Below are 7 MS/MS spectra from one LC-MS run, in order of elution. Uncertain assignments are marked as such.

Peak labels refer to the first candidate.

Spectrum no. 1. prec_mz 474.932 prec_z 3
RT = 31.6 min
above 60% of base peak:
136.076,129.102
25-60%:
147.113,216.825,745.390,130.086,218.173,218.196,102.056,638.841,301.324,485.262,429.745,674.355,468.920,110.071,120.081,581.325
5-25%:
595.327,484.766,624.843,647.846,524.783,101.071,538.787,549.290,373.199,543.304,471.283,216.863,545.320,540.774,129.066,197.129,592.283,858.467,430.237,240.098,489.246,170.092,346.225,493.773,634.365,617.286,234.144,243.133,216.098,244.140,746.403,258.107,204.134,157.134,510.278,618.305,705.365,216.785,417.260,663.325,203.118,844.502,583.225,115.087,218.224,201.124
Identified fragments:
147.113,y1 +K
234.144,y2 +S
592.283,b5
489.246,b9 2+
538.787,b10 2+ +V
595.327,b11 2+ +L
638.841,b12 2+ +S
129.102,y1-H2O
130.086,y1-NH3
120.081,immonium F
Best match: NRSFSSAARVLSK
Match probability: 90%
Other contenders: n/a
Modifications: none | Chemical formula: C60H103N21O19 | Monoisotopic mass: 1421.7739 Da | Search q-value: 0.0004 | Measured neutral mass: 1421.774 Da

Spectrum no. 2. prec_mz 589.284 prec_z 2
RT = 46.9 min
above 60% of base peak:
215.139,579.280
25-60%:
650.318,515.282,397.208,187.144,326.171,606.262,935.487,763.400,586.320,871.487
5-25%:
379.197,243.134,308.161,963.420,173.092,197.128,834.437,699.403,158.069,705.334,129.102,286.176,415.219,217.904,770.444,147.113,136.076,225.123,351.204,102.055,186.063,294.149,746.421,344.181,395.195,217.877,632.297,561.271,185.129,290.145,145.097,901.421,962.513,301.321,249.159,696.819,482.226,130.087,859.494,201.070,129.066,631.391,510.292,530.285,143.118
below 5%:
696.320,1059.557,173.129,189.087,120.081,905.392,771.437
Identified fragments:
147.113,y1 +K
963.420,y9
482.226,y9 2+
215.139,b2 +TL
129.102,y1-H2O
130.087,y1-NH3
197.128,b2-H2O
187.144,a2
102.055,immonium E
Best match: TLSDDLDEAAK
Match probability: 60%
Other contenders: none of these (40%)
Measured neutral mass: 1176.553 Da
Further peaks fit a co-eluting peptide: EITALAPSTM(ox)K (2+), giving b2 243.134, y2 294.149, b3 344.181, y3 395.195, b4 415.219, y5 579.280, y6 650.318, y7 763.400, y8 834.437, y9 935.487

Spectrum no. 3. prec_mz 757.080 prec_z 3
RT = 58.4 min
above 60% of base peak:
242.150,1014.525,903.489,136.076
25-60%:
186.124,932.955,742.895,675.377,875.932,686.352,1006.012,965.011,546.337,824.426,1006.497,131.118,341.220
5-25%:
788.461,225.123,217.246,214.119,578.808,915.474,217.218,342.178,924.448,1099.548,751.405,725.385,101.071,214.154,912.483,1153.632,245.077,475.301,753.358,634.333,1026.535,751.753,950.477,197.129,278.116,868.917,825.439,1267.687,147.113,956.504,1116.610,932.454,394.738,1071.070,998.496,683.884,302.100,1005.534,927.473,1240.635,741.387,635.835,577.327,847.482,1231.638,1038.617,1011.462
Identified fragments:
147.113,y1 +K
475.301,y4 +ATR
546.337,y5 +A
675.377,y6 +E
788.461,y7 +L
394.738,y7 2+
903.489,y8 +D
1116.610,y10 +NV
1231.638,y11 +D
915.474,y18 2+
965.011,y19 2+ +V
1014.525,y20 2+ +V
242.150,b2 +LQ
341.220,b3 +V
1038.617,b11
1153.632,b12 +D
577.327,b12 2+
1267.687,b13 +N
634.333,b13 2+
683.884,b14 2+ +V
741.387,b15 2+ +D
956.504,y19-NH3 2+
1005.534,y20-H2O 2+
1006.012,y20-NH3 2+
225.123,b2-NH3
214.154,a2
751.405,prec-NH3 3+
186.124,internal-NV-CO
214.119,internal-NV
101.071,immonium Q
Best match: LQVVGRAGTGVDNVDLEAATRK
Match probability: 99%
Other contenders: n/a
Modifications: none | Chemical formula: C95H165N31O33 | Monoisotopic mass: 2268.2186 Da | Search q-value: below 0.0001 | Measured neutral mass: 2268.218 Da

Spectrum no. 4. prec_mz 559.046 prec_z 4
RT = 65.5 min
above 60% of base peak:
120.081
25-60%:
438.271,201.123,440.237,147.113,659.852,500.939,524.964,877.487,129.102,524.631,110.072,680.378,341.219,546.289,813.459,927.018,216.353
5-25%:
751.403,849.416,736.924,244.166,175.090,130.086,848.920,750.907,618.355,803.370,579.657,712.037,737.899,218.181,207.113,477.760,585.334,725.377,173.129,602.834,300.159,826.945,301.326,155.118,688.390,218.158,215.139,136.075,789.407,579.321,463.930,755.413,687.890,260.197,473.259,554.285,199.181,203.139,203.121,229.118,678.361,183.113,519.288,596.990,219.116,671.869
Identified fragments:
147.113,y1 +K
244.166,y2 +P
341.219,y3 +P
438.271,y4 +P
751.403,y7 +SPE
596.990,y15 3+
712.037,y18 3+ +CIE
129.102,y1-H2O
130.086,y1-NH3
175.090,a2
110.072,immonium H
120.081,immonium F
Best match: VCIEHHTFFRLVSPEPPPK
Match probability: 90%
Other contenders: n/a
Modifications: none | Chemical formula: C104H157N27O26S | Monoisotopic mass: 2232.1514 Da | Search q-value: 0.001 | Measured neutral mass: 2232.155 Da

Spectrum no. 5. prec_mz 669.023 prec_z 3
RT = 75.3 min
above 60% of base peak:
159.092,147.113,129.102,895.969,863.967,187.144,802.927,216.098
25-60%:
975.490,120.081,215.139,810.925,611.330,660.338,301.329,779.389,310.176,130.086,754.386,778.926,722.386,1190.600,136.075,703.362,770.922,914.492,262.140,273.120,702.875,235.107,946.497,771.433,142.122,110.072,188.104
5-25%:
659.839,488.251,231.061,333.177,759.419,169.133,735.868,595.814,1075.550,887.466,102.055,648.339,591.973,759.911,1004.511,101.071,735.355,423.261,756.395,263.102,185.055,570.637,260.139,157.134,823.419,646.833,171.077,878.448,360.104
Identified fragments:
147.113,y1 +K
310.176,y2 +Y
423.261,y3 +L
702.875,y11 2+
759.419,y12 2+ +I
802.927,y13 2+ +S
895.969,y14 2+ +W
946.497,y15 2+ +T
215.139,b2 +IT
488.251,b4 +WS
129.102,y1-H2O
130.086,y1-NH3
863.967,y14-CH4SO 2+
914.492,y15-CH4SO 2+
187.144,a2
102.055,immonium E
110.072,immonium H
136.075,immonium Y
159.092,immonium W
Best match: ITWSIIREHM(ox)GEILYK
Match probability: 99%
Other contenders: n/a
Modifications: oxidation on M10 | Chemical formula: C92H145N23O25S | Monoisotopic mass: 2004.0503 Da | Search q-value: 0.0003 | Measured neutral mass: 2004.047 Da

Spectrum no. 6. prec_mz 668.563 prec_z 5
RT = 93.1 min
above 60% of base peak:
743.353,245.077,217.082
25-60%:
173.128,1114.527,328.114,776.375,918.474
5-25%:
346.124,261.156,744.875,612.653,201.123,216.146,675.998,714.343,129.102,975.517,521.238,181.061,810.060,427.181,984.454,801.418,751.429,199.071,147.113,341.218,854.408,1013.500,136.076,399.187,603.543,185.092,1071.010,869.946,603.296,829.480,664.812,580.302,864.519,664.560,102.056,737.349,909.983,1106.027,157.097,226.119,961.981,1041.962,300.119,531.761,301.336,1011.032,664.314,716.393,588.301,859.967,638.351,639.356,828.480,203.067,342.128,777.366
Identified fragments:
147.113,y1 +K
975.517,y17 2+
1011.032,y18 2+ +A
638.351,b6
751.429,b7 +L
864.519,b8 +I
129.102,y1-H2O
918.474,y16-NH3 2+
102.056,immonium E
136.076,immonium Y
Best match: GRPVPMLIPDELAPTYSLDTRSELPSSRLK
Match probability: 60%
Other contenders: none of these (40%)
Measured neutral mass: 3337.779 Da

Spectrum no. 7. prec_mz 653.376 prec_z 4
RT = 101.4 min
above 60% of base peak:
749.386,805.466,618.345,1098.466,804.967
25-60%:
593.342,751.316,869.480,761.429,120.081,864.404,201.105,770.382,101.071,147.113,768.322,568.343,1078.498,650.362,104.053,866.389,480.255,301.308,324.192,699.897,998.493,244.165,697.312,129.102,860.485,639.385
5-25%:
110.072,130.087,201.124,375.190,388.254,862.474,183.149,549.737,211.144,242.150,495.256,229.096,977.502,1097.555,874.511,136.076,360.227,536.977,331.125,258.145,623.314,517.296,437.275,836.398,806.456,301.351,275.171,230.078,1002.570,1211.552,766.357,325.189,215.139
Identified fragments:
147.113,y1 +K
650.362,y11 2+
699.897,y12 2+ +V
804.967,y14 2+ +PI
536.977,y14 3+
480.255,b5
593.342,b6 +I
761.429,b8 +PA
874.511,b9 +L
1002.570,b10 +Q
129.102,y1-H2O
130.087,y1-NH3
860.485,y15-NH3 2+
244.165,a3
360.227,internal-LFV
101.071,immonium Q
110.072,immonium H
120.081,immonium F
805.466,y14 2+ isotope
Best match: AVTHAIPALQPIVHDLFVLRGTNK
Match probability: 90%
Other contenders: n/a
Modifications: none | Chemical formula: C120H196N34O31 | Monoisotopic mass: 2609.4806 Da | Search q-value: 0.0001 | Measured neutral mass: 2609.475 Da
Further peaks fit a co-eluting peptide: DFRFMATNDLMTELQK (3+), giving y2 275.171, y3 388.254, y4 517.296, y5 618.345, b5 697.312, y6 749.386, y7 862.474, y8 977.502, b9 1098.466, b10 1211.552

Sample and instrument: The sample analysed here came from Mus musculus. Sample details: strain: C57BL/10J; extract: SDS lysate, MED FASP LysC and trypsin digest. The proteins were cleaved with trypsin. The spectra come from Q Exactive HF, and fragmentation was by HCD.